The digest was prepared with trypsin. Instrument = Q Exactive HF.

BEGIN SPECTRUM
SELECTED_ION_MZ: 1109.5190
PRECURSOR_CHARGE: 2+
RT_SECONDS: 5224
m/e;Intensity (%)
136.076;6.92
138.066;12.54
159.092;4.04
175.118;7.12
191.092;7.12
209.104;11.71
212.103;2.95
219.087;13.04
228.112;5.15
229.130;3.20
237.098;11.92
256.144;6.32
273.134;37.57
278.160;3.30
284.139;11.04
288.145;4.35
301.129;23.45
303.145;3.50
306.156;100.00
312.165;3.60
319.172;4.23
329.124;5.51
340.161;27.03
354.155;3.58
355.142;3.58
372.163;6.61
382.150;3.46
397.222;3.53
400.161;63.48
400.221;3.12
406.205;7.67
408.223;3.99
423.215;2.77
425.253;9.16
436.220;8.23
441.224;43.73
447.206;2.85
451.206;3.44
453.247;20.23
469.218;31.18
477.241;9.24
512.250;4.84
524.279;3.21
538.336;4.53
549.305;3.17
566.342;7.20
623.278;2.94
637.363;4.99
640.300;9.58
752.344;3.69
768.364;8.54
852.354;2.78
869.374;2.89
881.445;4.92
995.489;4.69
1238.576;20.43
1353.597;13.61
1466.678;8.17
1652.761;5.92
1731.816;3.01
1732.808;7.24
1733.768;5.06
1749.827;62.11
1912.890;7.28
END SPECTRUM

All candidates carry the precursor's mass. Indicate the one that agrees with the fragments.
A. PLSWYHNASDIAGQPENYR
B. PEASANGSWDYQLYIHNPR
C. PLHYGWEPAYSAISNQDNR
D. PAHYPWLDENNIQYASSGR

D, which is PAHYPWLDENNIQYASSGR. Ion matches (b and y): 1 for A, 1 for B, 2 for C and 17 for D.

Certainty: 99%
Matched peaks:
306.16,b3
1749.83,y15
441.22,a4
273.13,internal HY-CO
469.22,b4
301.13,internal HY
1238.58,y11
1353.60,y12
209.10,internal AH
284.14,internal PW
640.30,y6
477.24,y5
768.36,y7
1466.68,y13
406.21,y4
1912.89,y16
1732.81,y15-NH3
175.12,y1
136.08,immonium Y
372.16,internal AHY
256.14,internal PW-CO
1652.76,y14
881.45,y8
512.25,internal PWLD
995.49,y9
288.15,b3-H2O
319.17,y3
159.09,immonium W
752.34,b6
397.22,internal PWL
451.21,b4-H2O
278.16,a3
1731.82,y15-H2O
623.28,y6-NH3